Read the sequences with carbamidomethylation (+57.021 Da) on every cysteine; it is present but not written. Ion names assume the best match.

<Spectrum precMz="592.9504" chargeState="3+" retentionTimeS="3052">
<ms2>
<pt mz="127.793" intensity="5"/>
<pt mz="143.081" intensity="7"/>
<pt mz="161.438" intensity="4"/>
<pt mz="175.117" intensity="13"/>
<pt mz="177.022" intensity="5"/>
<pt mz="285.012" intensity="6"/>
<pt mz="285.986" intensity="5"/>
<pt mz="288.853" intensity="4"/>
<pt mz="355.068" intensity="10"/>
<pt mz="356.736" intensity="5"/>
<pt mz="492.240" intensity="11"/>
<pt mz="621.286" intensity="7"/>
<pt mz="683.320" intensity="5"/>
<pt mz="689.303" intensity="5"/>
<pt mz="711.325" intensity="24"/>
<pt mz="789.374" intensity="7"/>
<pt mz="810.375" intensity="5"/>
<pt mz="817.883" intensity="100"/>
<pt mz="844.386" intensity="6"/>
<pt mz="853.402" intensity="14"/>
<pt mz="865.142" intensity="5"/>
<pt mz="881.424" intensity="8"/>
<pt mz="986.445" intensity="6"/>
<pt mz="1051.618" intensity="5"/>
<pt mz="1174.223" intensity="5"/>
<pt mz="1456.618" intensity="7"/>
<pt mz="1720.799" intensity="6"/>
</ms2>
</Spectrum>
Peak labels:
| m/z | ion |
|---|---|
| 143.081 | b2+ |
| 175.117 | y1+ |
| 492.240 | y4+ |
| 621.286 | y5+ |
| 711.325 | y12++ |
| 789.374 | y14++ |
| 817.883 | y15++ |
| 844.386 | y16-H2O++ |
| 853.402 | y16++ |
| 986.445 | b10+ |
Leading candidate: AAGGVTEREDAVESTER (prob. 99%)
Modifications: none | Formula: C70H117N23O31 | Theoretical neutral mass: 1775.8286 Da | Mass error: +0.4 ppm | Backbone bonds with an ion: 8 of 16 | Residues the ladder does not order: G4-V5, T6-D10, A11-V12, S14-E16

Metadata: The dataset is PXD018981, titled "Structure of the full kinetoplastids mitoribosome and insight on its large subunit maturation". Species listed for the study: Leishmania tarentolae and Trypanosoma cruzi cruzi. Enzyme: trypsin. The peptides were measured on Q Exactive.